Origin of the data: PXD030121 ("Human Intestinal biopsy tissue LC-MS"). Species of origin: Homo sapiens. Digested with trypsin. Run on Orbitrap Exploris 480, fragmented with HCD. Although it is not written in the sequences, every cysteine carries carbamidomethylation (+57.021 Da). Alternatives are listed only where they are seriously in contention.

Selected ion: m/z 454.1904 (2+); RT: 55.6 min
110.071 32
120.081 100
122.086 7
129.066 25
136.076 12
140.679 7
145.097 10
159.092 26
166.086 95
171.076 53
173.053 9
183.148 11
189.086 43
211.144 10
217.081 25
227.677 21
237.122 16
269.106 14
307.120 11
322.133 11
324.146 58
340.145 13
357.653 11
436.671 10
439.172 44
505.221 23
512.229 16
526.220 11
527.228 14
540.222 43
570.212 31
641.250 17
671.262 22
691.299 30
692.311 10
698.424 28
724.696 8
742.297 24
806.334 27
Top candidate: TDWHMAF - 0.99
PTMs: none
Formula: C42H54N10O11S
Mass error: -3.5 ppm
Share of listed intensity explained: 69%
Measured neutral mass: 906.366 Da
Cleavage: one end was not made by the enzyme
Order not fixed by the main ion series: none
Interpreted peaks:
| m/z | ion |
|---|---|
| 110.071 | imm. H |
| 120.081 | imm. F |
| 159.092 | imm. W |
| 166.086 | y1 |
| 189.086 | a2 |
| 217.081 | b2 |
| 237.122 | y2 |
| 269.106 | internal HM |
| 324.146 | internal WH |
| 340.145 | internal HMA |
| 439.172 | internal DWH |
| 505.221 | y4 |
| 526.220 | internal WHMA |
| 540.222 | b4 |
| 570.212 | internal DWHM |
| 671.262 | b5 |
| 691.299 | y5 |
| 742.297 | b6 |
| 806.334 | y6 |